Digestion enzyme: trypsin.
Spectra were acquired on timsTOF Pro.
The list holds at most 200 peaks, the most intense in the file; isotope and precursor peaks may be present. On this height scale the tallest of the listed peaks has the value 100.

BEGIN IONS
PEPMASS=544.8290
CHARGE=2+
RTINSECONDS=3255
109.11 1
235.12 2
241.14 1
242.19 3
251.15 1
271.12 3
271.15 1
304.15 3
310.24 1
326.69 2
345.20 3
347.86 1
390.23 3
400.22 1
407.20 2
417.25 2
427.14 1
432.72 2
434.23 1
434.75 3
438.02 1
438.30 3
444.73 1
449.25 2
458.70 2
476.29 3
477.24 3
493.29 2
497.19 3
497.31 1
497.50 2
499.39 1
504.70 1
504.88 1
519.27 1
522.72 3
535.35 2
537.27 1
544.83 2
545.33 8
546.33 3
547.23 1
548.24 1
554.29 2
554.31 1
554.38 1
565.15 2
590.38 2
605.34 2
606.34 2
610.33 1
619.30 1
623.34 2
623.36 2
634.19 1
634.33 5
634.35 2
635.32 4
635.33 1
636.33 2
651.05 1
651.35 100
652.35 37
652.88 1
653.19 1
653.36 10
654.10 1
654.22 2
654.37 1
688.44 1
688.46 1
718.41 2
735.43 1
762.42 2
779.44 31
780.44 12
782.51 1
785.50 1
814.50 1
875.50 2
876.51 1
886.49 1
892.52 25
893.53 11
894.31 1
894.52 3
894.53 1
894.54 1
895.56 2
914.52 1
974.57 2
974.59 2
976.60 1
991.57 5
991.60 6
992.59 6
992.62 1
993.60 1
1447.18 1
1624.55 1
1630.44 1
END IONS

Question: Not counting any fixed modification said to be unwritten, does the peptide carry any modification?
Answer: Nope.

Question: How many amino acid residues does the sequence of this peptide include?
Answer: 9 residues long.

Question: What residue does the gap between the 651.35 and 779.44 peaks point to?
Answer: A gap of 128.09 fits lysine (K), residue mass 128.09.

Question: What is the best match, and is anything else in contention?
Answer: PVLKPHLER - secure

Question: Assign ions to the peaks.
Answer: 651.35 -> y(5); 652.35 -> y(5) isotope; 779.44 -> y(6); 892.52 -> y(7); 780.44 -> y(6) isotope; 893.53 -> y(7) isotope; 653.36 -> y(5) 2nd isotope; 991.60 -> y(8); 992.59 -> y(8) isotope; 634.33 -> y(5)-NH3; 438.30 -> b(4); 477.24 -> int PHLE; 476.29 -> int LKPH; 390.23 -> y(6)++; 974.57 -> y(8)-NH3; 762.42 -> y(6)-NH3; 417.25 -> y(3); 544.83 -> precursor++; 235.12 -> int PH; 875.50 -> y(7)-NH3; 554.31 -> y(4); 876.51 -> y(7)-NH3 isotope; 785.50 -> b(7); 993.60 -> y(8) 2nd isotope; 400.22 -> y(3)-NH3; 635.33 -> y(5)-NH3 isotope; 894.53 -> y(7) 2nd isotope; 537.27 -> y(4)-NH3

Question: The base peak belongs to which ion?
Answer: At m/z 651.35: y(5), corresponding to the last 5 residues (PHLER), charge 1+.